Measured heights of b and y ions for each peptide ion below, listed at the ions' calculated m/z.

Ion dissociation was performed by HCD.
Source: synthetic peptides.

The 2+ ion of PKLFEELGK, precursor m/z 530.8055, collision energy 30
147.113: 1087 [y1]
204.134: 1678 [y2]
226.155: 4524 [b2]
317.218: 1453 [y3]
339.239: 1907 [b3]
446.261: 768 [y4]
482.279: 2693 [y8++]
486.307: 235 [b4]
575.304: 1177 [y5]
615.350: 270 [b5]
722.372: 3997 [y6]
744.393: 522 [b6]
835.456: 10000 [y7]
857.477: 670 [b7]
914.498: 625 [b8]
963.551: 2317 [y8]

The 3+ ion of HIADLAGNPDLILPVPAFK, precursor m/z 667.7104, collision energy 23
147.113: 135 [y1]
251.150: 167 [b2]
294.181: 133 [y2]
311.171: 137 [b6++]
329.700: 741 [y6++]
339.682: 41 [b7++]
365.218: 123 [y3]
386.242: 814 [y7++]
396.704: 373 [b8++]
437.214: 53 [b4]
442.784: 38 [y8++]
445.230: 39 [b9++]
462.271: 1681 [y4]
502.743: 1416 [b10++]
550.298: 433 [b5]
559.285: 3704 [b11++]
561.340: 163 [y5]
605.366: 1920 [y11++]
615.828: 3408 [b12++]
621.336: 660 [b6]
658.392: 10000 [y6]
672.370: 1081 [b13++]
678.357: 659 [b7]
720.896: 70 [b14++]
771.476: 4729 [y7]
792.400: 3774 [b8]
884.560: 2297 [y8]
997.644: 603 [y9]
1004.480: 2072 [b10]
1112.671: 224 [y10]
1117.564: 2157 [b11]
1209.724: 373 [y11]
1230.648: 905 [b12]
1343.732: 174 [b13]

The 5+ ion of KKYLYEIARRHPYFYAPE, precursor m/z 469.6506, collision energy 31
129.102: 3640 [b2++]
148.060: 1102 [y1]
245.113: 6909 [y2]
257.197: 685 [b2]
316.150: 70 [y3]
348.708: 60 [b5++]
420.261: 273 [b3]
533.345: 106 [b4]
573.654: 2722 [b13+++]
622.677: 10000 [b14+++]
677.032: 5679 [b15+++]
700.711: 259 [b16+++]
859.978: 153 [b13++]
933.512: 800 [b14++]

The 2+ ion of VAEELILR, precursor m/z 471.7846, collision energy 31
171.113: 4712 [b2]
175.119: 1865 [y1]
257.689: 175 [y4++]
288.203: 2153 [y2]
300.155: 625 [b3]
386.732: 56 [y6++]
401.287: 2227 [y3]
422.250: 35 [y7++]
429.198: 251 [b4]
514.371: 3474 [y4]
542.282: 108 [b5]
643.414: 4531 [y5]
655.366: 35 [b6]
772.456: 10000 [y6]
843.493: 7632 [y7]

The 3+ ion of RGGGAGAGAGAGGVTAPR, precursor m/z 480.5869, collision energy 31
175.119: 2961 [y1]
264.138: 1223 [b7++]
272.166: 1807 [y5++]
272.172: 1807 [y2]
292.649: 2061 [b8++]
328.167: 2296 [b9++]
328.173: 2296 [b4]
343.209: 1245 [y3]
356.678: 3337 [b10++]
392.196: 1272 [b11++]
420.707: 1023 [b12++]
444.257: 8911 [y4]
449.218: 1155 [b13++]
456.231: 1938 [b6]
457.246: 885 [y11++]
527.268: 1995 [b7]
584.290: 7739 [b8]
585.305: 2389 [y15++]
600.346: 4243 [y6]
655.327: 2520 [b9]
657.368: 10000 [y7]
712.349: 7539 [b10]
728.405: 1274 [y8]
783.386: 1345 [b11]
785.426: 3977 [y9]
897.429: 2164 [b13]

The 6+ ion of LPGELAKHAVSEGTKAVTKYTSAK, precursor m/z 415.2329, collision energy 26
147.113: 7593 [y1]
211.144: 1854 [b2]
218.150: 1769 [y2]
268.166: 792 [b3]
285.150: 2440 [y5++]
305.182: 2751 [y3]
349.198: 1785 [y6++]
397.208: 4194 [b4]
399.721: 1726 [y7++]
399.899: 712 [y11+++]
406.230: 10000 [y4]
418.907: 6318 [y12+++]
449.256: 2238 [y8++]
459.264: 3113 [b9++]
484.774: 3994 [y9++]
490.931: 5322 [y14+++]
547.633: 2224 [y16+++]
548.822: 1367 [y10++]
569.293: 7539 [y5]
593.320: 3655 [y17+++]
597.332: 1365 [b18+++]
627.856: 3196 [y12++]
659.697: 1587 [y19+++]
692.378: 1198 [y13++]
697.388: 2671 [y6]
697.392: 2671 [y20+++]
735.894: 6587 [y14++]
798.436: 1952 [y7]

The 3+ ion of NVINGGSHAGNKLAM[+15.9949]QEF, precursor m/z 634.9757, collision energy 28
166.086: 1870 [y1]
214.119: 5913 [b2]
327.203: 933 [b3]
423.187: 382 [y3]
570.223: 323 [y4]
631.303: 228 [y11++]
641.260: 304 [y5]
674.819: 204 [y12++]
703.330: 367 [y13++]
731.841: 1758 [y14++]
754.344: 554 [y6]
788.862: 4214 [y15++]
804.899: 334 [b16++]
845.404: 10000 [y16++]
869.420: 347 [b17++]
894.939: 321 [y17++]
1053.503: 782 [y9]
1124.541: 529 [y10]

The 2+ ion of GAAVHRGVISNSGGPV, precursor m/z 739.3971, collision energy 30
200.103: 1346 [b3]
215.139: 10000 [y2]
272.160: 2222 [y3]
299.171: 316 [b4]
329.182: 732 [y4]
374.714: 233 [b8++]
416.214: 1006 [y5]
431.256: 319 [b9++]
436.230: 684 [b5]
474.772: 147 [b10++]
530.257: 590 [y6]
531.794: 507 [b11++]
575.310: 911 [b12++]
590.315: 778 [y12++]
592.331: 756 [b6]
603.821: 1454 [b13++]
617.289: 1538 [y7]
632.331: 4734 [b14++]
639.849: 409 [y13++]
649.353: 208 [b7]
675.368: 367 [y14++]
680.858: 1261 [b15++]
730.373: 1820 [y8]
748.421: 2025 [b8]
861.505: 3279 [b9]
948.537: 349 [b10]
1042.564: 903 [y11]
1062.580: 1438 [b11]
1149.612: 542 [b12]
1179.623: 1418 [y12]
1206.634: 1776 [b13]
1263.655: 4761 [b14]

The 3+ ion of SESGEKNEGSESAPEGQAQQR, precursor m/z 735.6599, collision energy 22
175.119: 148 [y1]
217.082: 592 [b2]
303.178: 262 [y2]
304.114: 138 [b3]
315.670: 17 [y5++]
344.180: 36 [y6++]
361.135: 44 [b4]
431.236: 344 [y3]
457.228: 10000 [y8++]
459.694: 34 [b9++]
490.178: 171 [b5]
492.746: 869 [y9++]
502.273: 498 [y4]
503.210: 114 [b10++]
536.263: 287 [y10++]
567.731: 728 [b11++]
600.784: 91 [y11++]
611.247: 1357 [b12++]
618.273: 39 [b6]
644.300: 41 [y12++]
646.766: 1635 [b13++]
672.811: 49 [y13++]
687.353: 688 [y6]
695.292: 151 [b14++]
732.316: 80 [b7]
737.332: 22 [y14++]
759.813: 240 [b15++]
788.324: 83 [b16++]
816.396: 276 [y7]
852.353: 123 [b17++]
858.401: 31 [y16++]
861.358: 111 [b8]
887.872: 139 [b18++]
913.449: 5498 [y8]
918.380: 126 [b9]
922.922: 16 [y17++]
951.433: 38 [y18++]
951.901: 119 [b19++]
984.486: 183 [y9]
994.949: 234 [y19++]
1005.412: 133 [b10]
1015.930: 51 [b20++]
1071.518: 151 [y10]
1134.455: 172 [b11]
1221.487: 166 [b12]
1292.524: 1553 [b13]